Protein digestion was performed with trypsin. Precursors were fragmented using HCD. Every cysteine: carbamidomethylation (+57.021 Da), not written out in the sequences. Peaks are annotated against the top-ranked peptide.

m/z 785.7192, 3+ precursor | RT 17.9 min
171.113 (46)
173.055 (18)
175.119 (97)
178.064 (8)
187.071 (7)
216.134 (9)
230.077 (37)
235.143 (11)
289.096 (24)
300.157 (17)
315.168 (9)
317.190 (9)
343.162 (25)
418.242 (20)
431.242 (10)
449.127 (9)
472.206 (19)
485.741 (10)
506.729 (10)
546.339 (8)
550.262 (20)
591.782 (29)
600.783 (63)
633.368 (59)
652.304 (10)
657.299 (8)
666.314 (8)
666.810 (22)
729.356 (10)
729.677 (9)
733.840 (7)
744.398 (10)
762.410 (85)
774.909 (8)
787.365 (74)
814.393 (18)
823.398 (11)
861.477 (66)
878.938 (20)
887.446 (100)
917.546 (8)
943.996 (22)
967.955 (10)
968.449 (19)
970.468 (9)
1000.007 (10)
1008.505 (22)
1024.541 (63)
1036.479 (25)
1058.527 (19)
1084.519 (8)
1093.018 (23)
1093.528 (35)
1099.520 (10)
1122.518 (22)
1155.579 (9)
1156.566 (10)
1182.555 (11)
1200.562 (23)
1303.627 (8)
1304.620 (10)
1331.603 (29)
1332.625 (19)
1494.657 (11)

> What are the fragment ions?
ion	m/z
b2	171.113
y1	175.119
internal-SK	216.134
y5(2+)	317.190
y3	418.242
y7(2+)	431.242
b8(2+)	485.741
y4	546.339
b9(2+)	550.262
b10-H2O(2+)	591.782
b10(2+)	600.783
y5	633.368
b11-H2O(2+)	657.299
y6-H2O	744.398
y6	762.410
y7	861.477
y15(2+)	967.955
y15(2+) M+1	968.449
b8	970.468
y8	1024.541
y16(2+)	1036.479
y17(2+)	1093.018
y17(2+) M+1	1093.528
b9	1099.520
y9	1155.579
b10-H2O	1182.555
b10	1200.562
b11	1331.603
b12	1494.657

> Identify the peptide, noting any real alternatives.
AVIHYRDDETMYVESKKDR
P(correct): 99%

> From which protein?
Actin-related protein 2/3 complex subunit 2 (ARPC2, O15144), residues 142 to 160.

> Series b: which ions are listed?
b2, b8, b9, b10, b11 and b12.

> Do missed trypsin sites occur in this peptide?
Missed after R6, K16 and K17; count 3.